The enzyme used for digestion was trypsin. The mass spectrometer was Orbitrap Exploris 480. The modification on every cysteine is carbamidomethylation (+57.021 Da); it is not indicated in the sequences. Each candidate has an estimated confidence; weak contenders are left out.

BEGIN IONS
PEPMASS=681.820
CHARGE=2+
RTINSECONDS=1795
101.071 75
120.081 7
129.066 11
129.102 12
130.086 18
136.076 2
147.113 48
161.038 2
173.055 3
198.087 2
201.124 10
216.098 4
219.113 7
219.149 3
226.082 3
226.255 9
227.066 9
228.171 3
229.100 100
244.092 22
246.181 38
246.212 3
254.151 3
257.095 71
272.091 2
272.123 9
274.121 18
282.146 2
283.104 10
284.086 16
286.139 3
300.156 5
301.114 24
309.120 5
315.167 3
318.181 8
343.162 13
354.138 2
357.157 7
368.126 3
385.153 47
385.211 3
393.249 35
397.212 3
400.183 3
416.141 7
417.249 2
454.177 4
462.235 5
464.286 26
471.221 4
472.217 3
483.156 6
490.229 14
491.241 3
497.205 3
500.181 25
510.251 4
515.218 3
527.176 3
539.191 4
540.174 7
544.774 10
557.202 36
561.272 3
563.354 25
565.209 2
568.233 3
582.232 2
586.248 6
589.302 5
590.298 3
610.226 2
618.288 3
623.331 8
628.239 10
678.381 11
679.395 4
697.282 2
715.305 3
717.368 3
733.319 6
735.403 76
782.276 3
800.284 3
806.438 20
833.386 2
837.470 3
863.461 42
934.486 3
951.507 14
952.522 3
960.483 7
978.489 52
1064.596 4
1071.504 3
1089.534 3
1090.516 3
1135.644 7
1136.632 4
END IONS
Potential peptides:
1) CLQ[Ammonia-loss]DGAGDVAFVK (75%)
2) something unlisted (25%)
Fragment matches:
  101.071 internal GA-CO
  120.081 imm. F
  129.066 internal GA
  129.102 y1-H2O
  130.086 y1-NH3
  147.113 y1
  173.055 internal DG
  219.113 internal AF
  227.066 internal Q[Ammonia-loss]D
  228.171 y2-H2O
  244.092 internal DGA
  246.181 y2
  272.123 internal GDV
  274.121 b2
  284.086 internal Q[Ammonia-loss]DG
  286.139 internal DVA
  301.114 internal DGAG
  318.181 internal VAF
  343.162 internal AGDV
  357.157 a3
  368.126 b3-NH3
  385.153 b3
  393.249 y3
  417.249 internal VAFV
  464.286 y4
  483.156 b4-NH3
  500.181 b4
  539.191 b5-H2O
  540.174 b5-NH3
  557.202 b5
  563.354 y5
  610.226 b6-H2O
  628.239 b6
  678.381 y6
  735.403 y7
  782.276 b8-H2O
  800.284 b8
  806.438 y8
  863.461 y9
  960.483 y10-H2O
  978.489 y10
  1071.504 y11-H2O